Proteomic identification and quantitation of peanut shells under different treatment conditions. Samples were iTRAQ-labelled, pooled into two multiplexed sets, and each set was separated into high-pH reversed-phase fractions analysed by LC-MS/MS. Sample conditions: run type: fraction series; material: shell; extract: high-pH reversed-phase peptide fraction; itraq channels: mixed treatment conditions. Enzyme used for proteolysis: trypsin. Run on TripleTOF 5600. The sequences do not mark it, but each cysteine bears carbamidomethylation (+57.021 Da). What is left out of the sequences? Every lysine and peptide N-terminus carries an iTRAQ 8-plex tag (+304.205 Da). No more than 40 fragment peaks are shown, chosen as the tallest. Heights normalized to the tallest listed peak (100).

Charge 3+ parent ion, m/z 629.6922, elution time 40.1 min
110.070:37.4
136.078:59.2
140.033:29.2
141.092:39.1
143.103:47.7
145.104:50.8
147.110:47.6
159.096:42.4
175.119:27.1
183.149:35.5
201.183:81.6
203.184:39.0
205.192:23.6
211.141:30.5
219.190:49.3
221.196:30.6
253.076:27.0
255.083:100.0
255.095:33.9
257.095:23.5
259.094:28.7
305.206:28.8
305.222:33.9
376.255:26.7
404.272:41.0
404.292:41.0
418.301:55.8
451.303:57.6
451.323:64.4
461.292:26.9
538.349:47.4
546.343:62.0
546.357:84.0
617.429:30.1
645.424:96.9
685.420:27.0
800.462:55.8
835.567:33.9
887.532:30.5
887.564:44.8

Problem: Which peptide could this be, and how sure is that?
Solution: {"IQVLELSDFSK": 0.99}

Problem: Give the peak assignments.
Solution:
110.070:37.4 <unassigned>
136.078:59.2 <unassigned>
140.033:29.2 <unassigned>
141.092:39.1 <unassigned>
143.103:47.7 <unassigned>
145.104:50.8 <unassigned>
147.110:47.6 <unassigned>
159.096:42.4 <unassigned>
175.119:27.1 <unassigned>
183.149:35.5 <unassigned>
201.183:81.6 <unassigned>
203.184:39.0 <unassigned>
205.192:23.6 <unassigned>
211.141:30.5 <unassigned>
219.190:49.3 <unassigned>
221.196:30.6 <unassigned>
253.076:27.0 <unassigned>
255.083:100.0 <unassigned>
255.095:33.9 <unassigned>
257.095:23.5 <unassigned>
259.094:28.7 <unassigned>
305.206:28.8 <unassigned>
305.222:33.9 <unassigned>
376.255:26.7 <unassigned>
404.272:41.0 <unassigned>
404.292:41.0 <unassigned>
418.301:55.8 <b1>
451.303:57.6 <unassigned>
451.323:64.4 <y1>
461.292:26.9 <unassigned>
538.349:47.4 <y2>
546.343:62.0 <unassigned>
546.357:84.0 <b2>
617.429:30.1 <a3>
645.424:96.9 <b3>
685.420:27.0 <y3>
800.462:55.8 <unassigned>
835.567:33.9 <unassigned>
887.532:30.5 <unassigned>
887.564:44.8 <b5>

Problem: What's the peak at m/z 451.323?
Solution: Assignment for m/z 451.323: y1, i.e. the last residue (K), charge 1+.

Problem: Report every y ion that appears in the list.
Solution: y1, y2 and y3.

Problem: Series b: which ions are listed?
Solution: b1, b2, b3 and b5.

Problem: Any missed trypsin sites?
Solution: No missed cleavages.